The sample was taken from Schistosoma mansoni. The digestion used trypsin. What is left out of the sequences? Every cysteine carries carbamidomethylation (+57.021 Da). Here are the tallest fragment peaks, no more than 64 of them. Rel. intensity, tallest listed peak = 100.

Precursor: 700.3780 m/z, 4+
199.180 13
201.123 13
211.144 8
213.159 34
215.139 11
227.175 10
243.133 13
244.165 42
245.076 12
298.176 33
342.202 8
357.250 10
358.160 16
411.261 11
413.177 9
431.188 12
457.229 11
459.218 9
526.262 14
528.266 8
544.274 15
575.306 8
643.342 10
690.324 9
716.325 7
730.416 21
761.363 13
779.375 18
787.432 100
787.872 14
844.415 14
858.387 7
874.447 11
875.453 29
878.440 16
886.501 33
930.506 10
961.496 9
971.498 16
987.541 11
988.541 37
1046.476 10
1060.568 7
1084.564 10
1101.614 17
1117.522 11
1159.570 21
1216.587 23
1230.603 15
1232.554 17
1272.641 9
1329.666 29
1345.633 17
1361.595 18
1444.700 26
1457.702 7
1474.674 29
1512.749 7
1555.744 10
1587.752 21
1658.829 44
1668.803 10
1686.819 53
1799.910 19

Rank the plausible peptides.
VLEDAGMKKEDIDEIILVGGSTQIPK [very high, 99%]

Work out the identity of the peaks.
787.432 [y8], 1686.819 [b15], 1658.829 [a15], 244.165 [y2], 213.159 [b2], 886.501 [y9], 1329.666 [b12], 1444.700 [b13], 1216.587 [b11], 730.416 [y7], 1799.910 [b16], 358.160 [int. LED], 844.415 [b8], 243.133 [int. LE], 199.180 [int. II-CO], 245.076 [int. ED], 457.229 [b4], 215.139 [int. LE-CO], 1555.744 [b14-H2O], 1668.803 [b15-H2O], 227.175 [int. II], 357.250 [y3], 211.144 [int. IP], 342.202 [b3], 528.266 [b5], 716.325 [b7]
Probable second peptide in the scan: SPLIILADADIEK, 2+, precursor 699.40. Ions: 298.176 [b3], 411.261 [b4], 575.306 [y5], 761.363 [y7], 874.447 [y8], 987.541 [y9]